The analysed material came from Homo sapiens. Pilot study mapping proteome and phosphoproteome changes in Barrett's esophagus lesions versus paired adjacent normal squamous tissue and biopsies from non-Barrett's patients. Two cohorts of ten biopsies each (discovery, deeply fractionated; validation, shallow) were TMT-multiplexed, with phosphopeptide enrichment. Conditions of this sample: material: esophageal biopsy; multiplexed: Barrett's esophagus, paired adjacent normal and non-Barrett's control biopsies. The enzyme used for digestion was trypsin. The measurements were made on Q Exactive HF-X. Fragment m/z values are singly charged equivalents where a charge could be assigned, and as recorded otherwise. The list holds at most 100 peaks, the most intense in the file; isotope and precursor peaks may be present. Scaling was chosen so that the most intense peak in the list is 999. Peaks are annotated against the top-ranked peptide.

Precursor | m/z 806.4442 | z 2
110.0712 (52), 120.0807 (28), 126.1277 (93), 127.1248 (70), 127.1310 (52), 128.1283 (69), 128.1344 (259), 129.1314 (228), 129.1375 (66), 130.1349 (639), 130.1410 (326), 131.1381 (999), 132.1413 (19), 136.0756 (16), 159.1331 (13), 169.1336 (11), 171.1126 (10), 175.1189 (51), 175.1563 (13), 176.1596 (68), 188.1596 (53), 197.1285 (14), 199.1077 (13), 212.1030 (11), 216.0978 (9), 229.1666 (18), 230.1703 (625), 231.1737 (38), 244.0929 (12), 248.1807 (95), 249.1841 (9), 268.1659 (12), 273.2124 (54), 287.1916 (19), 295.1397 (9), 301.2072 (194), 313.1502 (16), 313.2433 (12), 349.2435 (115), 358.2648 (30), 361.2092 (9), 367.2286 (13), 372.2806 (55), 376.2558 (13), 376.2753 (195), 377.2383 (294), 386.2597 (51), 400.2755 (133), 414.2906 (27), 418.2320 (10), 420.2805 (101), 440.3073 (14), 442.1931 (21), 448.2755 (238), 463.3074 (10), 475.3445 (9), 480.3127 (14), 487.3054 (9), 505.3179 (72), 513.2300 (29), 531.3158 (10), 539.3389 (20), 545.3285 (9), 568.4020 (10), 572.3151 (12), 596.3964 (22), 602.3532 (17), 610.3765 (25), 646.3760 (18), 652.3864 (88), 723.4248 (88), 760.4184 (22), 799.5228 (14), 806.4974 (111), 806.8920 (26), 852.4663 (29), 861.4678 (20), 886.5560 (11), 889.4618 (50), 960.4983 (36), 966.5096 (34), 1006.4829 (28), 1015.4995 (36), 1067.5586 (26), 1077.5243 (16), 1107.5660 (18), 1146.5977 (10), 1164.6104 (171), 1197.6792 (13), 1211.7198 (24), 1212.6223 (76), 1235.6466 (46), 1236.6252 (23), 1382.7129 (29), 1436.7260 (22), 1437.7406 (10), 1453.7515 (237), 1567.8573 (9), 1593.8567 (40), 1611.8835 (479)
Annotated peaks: 376.28 (y1), 505.32 (y2), 652.39 (y3), 723.42 (y4), 852.47 (y5), 966.51 (y6), 1067.56 (y7), 1164.61 (y8), 1235.65 (y9), 377.24 (b1), 448.28 (b2), 545.33 (b3), 646.38 (b4), 760.42 (b5), 889.46 (b6), 960.50 (b7), 1107.57 (b8), 358.26 (y1-H2O), 487.31 (y2-H2O), 1146.60 (y8-H2O), 349.24 (a1), 420.28 (a2), 861.47 (a6), 1611.88 (precursor), 295.14 (int PTN-H2O), 313.15 (int PTN), 442.19 (int PTNE), 513.23 (int PTNEA), 120.08 (imm. F), 230.17 (intact tag), 126.13 (reporter ion), 127.12 (reporter ion), 127.13 (reporter ion), 128.13 (reporter ion), 128.13 (reporter ion), 129.13 (reporter ion), 129.14 (reporter ion), 130.13 (reporter ion), 130.14 (reporter ion), 131.14 (reporter ion), 132.14 (reporter ion M+1), 231.17 (intact tag M+1)
Likeliest peptide: [+229.1629]-FAPTNEAFEK[+229.1629]
Confidence: 99%
Modified residues: a TMT 6/10/11-plex tag on the N-terminus and a TMT 6/10/11-plex tag on K10; Molecular formula: C69[13C]8H116N14[15N]2O21; Mass error: +1.8 ppm; Bond coverage: 9 of 9; Species: Homo sapiens; Observed mass: 1610.874 Da